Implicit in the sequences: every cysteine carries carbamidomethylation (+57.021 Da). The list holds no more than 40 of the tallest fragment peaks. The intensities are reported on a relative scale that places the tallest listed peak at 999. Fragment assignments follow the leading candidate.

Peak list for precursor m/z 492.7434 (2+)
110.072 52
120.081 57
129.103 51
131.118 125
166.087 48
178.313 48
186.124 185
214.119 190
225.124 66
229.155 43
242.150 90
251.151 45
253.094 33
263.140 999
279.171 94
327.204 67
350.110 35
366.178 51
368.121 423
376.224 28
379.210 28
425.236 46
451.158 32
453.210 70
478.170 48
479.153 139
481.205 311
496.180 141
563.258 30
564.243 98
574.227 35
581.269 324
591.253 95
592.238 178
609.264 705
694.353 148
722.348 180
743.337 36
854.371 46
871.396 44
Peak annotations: 110.072 is imm H | 120.081 is imm F | 166.087 is y1 | 225.124 is b2-NH3 | 242.150 is b2 | 251.151 is internal HI | 253.094 is internal DH | 263.140 is y2 | 366.178 is internal DHI | 368.121 is internal DDH | 376.224 is y3 | 481.205 is internal DDHI | 496.180 is internal QDDH | 581.269 is a5 | 591.253 is b5-H2O | 592.238 is b5-NH3 | 609.264 is b5 | 694.353 is a6 | 722.348 is b6 | 743.337 is y6 | 854.371 is y7-NH3 | 871.396 is y7
Match: IQDDHIPF (probable, 95%)
Modifications: none; Matched intensity: 75%; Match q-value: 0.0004; Source protein: Glutaminyl-peptide cyclotransferase (QPCT, Q16769); Residues: 303-310; Species: Homo sapiens; Measured neutral mass: 983.472 Da; Termini: one end was not made by the enzyme

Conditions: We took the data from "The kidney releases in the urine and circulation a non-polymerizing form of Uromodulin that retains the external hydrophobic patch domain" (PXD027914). This one is from Homo sapiens. Experimental condition: method: Orbitrap Fusion Lumos, chymotrypsin digest, EThcD. The sample was digested using chymotrypsin. Ion dissociation was performed by HCD.